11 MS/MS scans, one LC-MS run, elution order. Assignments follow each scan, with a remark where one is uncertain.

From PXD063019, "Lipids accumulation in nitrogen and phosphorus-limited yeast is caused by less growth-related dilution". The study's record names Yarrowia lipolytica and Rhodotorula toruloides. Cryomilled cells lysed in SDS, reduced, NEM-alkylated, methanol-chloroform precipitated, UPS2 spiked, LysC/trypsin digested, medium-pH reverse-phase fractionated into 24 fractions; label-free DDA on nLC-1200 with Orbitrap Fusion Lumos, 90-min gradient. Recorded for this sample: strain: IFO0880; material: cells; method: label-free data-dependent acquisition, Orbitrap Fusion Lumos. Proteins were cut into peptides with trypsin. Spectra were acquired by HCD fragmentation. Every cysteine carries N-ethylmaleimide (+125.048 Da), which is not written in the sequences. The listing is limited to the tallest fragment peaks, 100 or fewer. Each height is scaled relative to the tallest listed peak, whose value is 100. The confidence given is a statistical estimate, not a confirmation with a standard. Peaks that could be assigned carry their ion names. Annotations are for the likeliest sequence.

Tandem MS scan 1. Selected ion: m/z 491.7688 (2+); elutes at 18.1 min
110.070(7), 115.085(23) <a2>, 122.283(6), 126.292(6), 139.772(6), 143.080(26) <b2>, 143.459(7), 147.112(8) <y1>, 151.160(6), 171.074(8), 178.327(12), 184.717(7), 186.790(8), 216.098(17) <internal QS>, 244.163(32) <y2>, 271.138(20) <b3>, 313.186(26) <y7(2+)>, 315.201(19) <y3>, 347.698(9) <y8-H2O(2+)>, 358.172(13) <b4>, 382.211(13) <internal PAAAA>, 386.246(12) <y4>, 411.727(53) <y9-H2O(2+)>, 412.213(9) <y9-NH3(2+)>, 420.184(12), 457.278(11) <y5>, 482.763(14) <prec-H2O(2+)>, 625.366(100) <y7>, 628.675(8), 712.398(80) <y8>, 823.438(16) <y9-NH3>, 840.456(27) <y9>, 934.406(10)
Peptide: AAQSPAAAAPK - 99%
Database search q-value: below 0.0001

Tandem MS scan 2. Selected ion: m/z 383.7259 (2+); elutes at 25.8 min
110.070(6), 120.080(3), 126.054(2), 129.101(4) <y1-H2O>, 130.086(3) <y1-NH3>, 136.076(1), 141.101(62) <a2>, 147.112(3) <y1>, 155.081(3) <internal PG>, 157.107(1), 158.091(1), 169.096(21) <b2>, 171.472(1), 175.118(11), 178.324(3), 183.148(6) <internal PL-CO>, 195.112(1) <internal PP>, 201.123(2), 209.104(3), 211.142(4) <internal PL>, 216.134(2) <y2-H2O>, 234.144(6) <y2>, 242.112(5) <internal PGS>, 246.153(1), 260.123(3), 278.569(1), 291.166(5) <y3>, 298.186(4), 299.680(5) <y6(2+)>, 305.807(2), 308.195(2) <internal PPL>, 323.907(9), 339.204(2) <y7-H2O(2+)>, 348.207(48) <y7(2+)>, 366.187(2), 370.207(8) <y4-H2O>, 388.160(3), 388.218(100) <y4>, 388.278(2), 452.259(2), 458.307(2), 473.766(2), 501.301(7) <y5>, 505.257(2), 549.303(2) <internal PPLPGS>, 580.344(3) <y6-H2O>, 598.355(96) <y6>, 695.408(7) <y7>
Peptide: APPLPGSK - 99%
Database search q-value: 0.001

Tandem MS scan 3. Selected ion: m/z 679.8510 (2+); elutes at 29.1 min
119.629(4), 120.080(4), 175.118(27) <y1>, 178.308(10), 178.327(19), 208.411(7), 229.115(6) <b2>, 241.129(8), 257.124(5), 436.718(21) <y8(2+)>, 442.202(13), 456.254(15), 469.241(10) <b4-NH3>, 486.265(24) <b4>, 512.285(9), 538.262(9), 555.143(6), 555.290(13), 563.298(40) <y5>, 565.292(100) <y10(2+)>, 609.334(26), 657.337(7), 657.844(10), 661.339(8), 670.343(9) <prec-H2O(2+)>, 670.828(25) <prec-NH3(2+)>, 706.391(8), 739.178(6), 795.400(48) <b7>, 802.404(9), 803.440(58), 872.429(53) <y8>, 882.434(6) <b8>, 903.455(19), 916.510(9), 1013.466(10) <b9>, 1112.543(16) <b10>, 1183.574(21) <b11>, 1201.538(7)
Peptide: VETRPPDSMVAR selected as M+1 - 99%
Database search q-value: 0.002

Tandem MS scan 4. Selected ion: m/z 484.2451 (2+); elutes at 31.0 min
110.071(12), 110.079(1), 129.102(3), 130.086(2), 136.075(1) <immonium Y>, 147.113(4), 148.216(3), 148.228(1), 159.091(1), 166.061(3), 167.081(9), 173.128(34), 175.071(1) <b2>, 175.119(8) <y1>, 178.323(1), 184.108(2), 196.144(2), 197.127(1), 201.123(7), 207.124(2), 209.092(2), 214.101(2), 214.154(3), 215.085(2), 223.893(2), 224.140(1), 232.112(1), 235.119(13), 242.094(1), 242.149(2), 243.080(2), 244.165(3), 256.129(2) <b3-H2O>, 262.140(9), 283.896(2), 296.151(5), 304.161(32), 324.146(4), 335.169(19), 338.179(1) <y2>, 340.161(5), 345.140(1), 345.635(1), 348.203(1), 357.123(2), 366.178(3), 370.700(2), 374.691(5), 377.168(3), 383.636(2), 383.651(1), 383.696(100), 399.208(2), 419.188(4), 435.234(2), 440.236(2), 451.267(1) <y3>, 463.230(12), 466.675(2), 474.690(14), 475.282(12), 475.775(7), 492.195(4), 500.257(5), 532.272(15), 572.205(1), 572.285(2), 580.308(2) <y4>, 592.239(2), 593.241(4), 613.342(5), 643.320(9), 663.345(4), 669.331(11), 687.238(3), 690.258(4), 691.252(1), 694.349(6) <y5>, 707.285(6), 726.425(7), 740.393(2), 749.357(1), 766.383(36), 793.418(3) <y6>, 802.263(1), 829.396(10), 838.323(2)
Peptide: SSVNELYR - 85%
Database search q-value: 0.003

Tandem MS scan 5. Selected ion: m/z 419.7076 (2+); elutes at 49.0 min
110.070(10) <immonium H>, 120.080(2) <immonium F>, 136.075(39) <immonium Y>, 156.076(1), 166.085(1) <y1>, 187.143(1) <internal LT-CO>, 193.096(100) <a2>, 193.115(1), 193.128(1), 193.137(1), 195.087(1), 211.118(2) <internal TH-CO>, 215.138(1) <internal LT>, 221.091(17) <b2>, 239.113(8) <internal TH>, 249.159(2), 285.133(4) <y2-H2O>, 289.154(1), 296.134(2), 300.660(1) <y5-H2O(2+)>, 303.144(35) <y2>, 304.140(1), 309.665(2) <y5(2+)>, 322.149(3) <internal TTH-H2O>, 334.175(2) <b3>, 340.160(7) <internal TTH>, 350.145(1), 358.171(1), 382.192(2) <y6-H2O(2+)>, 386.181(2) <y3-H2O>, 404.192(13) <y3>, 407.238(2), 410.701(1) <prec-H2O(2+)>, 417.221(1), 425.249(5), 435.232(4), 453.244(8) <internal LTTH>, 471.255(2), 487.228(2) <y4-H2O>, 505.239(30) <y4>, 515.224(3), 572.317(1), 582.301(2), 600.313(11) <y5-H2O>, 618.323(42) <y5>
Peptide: GYLTTHF - 98%
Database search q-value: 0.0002

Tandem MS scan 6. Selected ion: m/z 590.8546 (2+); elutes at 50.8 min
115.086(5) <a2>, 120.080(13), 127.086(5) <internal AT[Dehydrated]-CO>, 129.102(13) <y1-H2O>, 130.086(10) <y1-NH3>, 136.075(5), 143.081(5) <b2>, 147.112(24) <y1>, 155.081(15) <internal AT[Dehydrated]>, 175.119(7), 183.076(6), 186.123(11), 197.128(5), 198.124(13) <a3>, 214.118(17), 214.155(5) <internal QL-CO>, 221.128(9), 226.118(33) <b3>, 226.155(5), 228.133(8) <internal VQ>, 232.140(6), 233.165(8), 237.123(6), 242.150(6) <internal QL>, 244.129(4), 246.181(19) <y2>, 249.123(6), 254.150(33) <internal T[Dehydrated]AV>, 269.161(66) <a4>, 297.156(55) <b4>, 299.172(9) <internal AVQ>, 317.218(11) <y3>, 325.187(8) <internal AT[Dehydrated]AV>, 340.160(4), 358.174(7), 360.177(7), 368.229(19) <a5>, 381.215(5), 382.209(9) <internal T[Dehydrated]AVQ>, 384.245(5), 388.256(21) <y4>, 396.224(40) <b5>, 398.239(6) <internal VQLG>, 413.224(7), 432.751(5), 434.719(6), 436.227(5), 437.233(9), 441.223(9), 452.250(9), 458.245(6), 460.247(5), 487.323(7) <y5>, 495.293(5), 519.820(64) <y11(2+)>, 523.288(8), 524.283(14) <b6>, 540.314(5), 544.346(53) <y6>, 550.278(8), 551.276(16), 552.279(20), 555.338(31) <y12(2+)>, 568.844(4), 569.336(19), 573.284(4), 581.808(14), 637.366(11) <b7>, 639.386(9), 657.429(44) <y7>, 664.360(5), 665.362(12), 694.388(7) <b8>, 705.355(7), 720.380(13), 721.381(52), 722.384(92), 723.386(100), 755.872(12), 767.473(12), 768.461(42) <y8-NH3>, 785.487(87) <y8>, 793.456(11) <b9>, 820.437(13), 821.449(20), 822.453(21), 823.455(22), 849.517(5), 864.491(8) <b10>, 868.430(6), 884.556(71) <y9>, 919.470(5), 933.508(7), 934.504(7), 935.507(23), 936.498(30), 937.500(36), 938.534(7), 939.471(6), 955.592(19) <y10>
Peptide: AAT[Dehydrated]AVQLGVAAVK - 90%
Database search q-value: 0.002

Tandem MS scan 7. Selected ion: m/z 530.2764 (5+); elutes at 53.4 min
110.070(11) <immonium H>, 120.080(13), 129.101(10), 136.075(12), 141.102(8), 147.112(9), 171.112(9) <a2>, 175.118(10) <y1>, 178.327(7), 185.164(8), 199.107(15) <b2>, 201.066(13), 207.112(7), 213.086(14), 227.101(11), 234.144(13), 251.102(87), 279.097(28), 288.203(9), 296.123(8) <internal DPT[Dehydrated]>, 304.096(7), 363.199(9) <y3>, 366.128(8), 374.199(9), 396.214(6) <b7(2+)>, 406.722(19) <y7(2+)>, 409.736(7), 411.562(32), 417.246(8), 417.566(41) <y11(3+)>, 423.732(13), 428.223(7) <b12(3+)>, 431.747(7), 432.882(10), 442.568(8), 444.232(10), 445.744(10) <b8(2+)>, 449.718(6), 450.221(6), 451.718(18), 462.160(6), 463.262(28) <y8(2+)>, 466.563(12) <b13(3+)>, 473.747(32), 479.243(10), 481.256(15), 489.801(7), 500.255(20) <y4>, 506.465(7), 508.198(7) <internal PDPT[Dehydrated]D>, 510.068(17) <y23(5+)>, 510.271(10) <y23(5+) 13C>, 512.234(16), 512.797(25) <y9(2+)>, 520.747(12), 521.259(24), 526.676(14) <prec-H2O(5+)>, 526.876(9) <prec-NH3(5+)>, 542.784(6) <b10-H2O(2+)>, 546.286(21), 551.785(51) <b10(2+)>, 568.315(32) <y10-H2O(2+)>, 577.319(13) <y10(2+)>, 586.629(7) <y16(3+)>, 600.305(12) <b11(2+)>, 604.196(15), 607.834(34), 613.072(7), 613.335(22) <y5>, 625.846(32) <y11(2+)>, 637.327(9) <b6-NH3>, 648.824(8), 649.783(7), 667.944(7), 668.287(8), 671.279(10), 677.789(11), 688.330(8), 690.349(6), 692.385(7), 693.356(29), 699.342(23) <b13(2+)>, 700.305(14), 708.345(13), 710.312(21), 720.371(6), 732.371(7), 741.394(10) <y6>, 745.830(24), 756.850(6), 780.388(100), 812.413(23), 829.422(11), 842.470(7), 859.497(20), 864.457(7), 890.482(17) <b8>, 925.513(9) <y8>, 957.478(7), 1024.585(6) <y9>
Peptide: TPTTRPHVPDPT[Dehydrated]DPEVLAQLHSTR - 50%; alternatively TPTTRPHVPDPTD[Dehydrated]PEVLAQLHSTR - 35%

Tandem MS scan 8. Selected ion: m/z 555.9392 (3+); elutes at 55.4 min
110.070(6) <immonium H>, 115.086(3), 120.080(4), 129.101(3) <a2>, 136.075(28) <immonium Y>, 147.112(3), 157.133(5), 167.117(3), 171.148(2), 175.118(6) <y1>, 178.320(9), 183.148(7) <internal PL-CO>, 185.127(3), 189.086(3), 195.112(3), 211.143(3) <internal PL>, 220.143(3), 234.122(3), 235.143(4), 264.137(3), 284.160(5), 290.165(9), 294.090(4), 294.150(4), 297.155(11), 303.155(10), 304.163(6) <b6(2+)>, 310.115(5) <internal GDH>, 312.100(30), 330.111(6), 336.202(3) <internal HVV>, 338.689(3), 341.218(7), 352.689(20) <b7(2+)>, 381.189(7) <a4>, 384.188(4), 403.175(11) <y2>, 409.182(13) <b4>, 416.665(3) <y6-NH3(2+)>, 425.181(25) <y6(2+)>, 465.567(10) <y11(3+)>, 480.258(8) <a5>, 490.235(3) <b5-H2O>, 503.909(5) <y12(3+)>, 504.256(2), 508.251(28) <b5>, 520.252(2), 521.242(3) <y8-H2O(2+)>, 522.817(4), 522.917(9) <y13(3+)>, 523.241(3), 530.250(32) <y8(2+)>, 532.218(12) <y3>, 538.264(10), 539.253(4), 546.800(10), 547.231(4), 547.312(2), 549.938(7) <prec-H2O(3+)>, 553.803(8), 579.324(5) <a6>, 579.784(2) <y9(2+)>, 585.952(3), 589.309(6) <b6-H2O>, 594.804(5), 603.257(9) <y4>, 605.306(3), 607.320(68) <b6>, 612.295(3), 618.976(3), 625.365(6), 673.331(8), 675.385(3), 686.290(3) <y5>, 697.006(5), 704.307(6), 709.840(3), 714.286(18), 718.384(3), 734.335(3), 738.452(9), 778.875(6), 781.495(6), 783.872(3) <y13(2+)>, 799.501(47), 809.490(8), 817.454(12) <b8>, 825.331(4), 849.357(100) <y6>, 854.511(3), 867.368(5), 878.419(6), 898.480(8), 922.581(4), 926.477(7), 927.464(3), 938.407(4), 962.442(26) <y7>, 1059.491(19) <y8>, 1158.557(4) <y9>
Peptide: VGDHVVPLYT[Dehydrated]AECR - 75%

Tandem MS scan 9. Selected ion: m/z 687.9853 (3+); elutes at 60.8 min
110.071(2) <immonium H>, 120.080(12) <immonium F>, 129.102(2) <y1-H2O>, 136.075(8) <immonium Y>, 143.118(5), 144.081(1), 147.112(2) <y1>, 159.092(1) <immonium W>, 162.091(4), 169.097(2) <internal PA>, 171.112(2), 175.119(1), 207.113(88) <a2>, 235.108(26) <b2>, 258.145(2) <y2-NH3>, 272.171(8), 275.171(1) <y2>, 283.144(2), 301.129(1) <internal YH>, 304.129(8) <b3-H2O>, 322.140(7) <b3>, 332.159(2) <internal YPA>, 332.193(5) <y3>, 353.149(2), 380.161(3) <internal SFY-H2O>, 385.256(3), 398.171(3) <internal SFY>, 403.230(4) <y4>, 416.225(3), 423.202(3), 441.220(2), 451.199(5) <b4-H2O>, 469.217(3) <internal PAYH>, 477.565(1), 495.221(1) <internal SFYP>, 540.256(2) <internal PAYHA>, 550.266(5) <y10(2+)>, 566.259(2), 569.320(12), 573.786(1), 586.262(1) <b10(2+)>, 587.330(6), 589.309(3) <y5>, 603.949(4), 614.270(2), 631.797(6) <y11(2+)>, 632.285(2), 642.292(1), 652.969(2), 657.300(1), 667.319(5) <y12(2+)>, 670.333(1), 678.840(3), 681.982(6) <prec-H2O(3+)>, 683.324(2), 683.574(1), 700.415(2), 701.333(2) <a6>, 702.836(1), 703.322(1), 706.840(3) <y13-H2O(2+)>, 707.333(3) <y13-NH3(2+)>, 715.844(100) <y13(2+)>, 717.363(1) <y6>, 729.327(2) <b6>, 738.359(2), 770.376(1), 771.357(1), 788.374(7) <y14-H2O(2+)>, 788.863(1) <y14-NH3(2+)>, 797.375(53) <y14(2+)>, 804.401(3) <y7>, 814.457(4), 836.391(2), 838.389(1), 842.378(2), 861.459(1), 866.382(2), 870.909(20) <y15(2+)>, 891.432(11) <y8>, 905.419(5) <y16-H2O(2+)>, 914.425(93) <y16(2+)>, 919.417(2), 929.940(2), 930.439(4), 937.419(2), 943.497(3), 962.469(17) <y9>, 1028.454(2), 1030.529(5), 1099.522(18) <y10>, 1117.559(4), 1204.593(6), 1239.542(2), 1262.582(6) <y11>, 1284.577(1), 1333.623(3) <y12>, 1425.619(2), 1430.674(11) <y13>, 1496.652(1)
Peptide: SFSFYPAYHASSQWAGQK - 99%
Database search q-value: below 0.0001

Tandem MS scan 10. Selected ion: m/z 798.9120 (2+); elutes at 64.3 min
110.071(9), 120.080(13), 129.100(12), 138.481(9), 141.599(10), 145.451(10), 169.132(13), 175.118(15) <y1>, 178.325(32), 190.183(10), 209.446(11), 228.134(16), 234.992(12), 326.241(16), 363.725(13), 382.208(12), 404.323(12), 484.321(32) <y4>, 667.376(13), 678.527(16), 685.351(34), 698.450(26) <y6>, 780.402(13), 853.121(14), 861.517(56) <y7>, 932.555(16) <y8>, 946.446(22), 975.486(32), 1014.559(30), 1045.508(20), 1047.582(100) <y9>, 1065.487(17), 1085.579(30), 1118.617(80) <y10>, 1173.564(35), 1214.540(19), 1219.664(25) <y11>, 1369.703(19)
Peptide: GMSTTADAYLTPVLR selected as M+1 - 99%
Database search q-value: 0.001

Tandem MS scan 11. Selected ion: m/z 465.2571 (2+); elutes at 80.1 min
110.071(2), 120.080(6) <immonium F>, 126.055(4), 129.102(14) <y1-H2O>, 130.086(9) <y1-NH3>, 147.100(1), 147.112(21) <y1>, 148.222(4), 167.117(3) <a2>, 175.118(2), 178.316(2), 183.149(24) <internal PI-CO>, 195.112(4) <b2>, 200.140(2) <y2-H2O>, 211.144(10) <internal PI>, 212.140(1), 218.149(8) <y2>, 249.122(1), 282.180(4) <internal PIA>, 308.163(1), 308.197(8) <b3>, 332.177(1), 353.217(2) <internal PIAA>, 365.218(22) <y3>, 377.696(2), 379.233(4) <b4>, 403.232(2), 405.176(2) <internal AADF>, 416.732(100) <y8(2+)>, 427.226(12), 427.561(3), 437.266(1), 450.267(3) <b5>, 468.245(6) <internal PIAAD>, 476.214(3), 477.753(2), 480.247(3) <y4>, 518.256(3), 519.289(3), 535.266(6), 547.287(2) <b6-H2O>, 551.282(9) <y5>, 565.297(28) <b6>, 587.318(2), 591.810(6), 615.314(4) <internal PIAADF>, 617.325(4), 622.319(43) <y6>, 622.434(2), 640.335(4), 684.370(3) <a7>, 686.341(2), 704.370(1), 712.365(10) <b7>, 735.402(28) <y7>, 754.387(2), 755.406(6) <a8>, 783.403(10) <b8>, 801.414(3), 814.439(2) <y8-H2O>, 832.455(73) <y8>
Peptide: PPIAADFAK - 99%
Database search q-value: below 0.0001